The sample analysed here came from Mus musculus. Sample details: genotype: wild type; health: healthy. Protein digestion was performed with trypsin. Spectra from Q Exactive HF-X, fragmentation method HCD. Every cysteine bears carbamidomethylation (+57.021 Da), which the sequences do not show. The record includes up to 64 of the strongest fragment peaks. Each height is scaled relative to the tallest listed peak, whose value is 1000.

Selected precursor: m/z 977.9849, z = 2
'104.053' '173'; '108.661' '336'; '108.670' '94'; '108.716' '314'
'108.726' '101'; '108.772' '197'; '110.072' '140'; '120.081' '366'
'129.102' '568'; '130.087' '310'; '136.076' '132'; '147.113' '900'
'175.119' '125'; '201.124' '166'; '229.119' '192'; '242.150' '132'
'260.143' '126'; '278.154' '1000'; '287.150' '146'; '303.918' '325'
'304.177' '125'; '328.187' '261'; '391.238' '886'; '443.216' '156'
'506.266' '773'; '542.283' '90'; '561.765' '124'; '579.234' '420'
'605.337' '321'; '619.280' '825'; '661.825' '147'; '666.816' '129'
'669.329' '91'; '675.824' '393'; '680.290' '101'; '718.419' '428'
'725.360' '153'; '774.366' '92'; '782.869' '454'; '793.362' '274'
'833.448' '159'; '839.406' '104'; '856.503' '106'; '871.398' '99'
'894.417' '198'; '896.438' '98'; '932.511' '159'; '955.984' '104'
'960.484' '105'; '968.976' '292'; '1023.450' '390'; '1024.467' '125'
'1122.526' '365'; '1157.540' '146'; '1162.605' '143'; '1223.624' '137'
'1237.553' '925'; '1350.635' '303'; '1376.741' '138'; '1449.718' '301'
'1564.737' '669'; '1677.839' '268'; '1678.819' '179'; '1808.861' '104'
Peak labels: M immonium 104.053, F immonium 120.081, y1-H2O 129.102, y1-NH3 130.087, y1 147.113, EV-CO internal 201.124, EV internal 229.119, y2-H2O 260.143, y2 278.154, b2-NH3 287.150, b2 304.177, VDL internal 328.187, y3 391.238, DLVD internal 443.216, y4 506.266, b9(2+) 561.765, b4 579.234, y5 605.337, b10(2+) 619.280, b11-H2O(2+) 666.816, b11(2+) 675.824, b5 680.290, y6 718.419, b12(2+) 725.360, b13-NH3(2+) 774.366, b13(2+) 782.869, b6 793.362, y7 833.448, b14(2+) 839.406, b7 894.417, y8 932.511, prec-H2O(2+) 968.976, b8 1023.450, b9 1122.526, y10 1162.605, b10 1237.553, b11 1350.635, y12 1376.741, b12 1449.718, b13 1564.737, b15 1808.861
Best candidate: FRCDTLTEVDLVDLMK, 0.99
Modifications: only the fixed ones
Chemical formula: C84H139N21O28S2
Calculated mass: 1953.9540 Da
Precursor error: +0.6 ppm
Bonds covered: 13 of 15
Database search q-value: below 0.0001
Protein's organism: Mus musculus
Order not shown by the fragments: F1-R2, C3-D4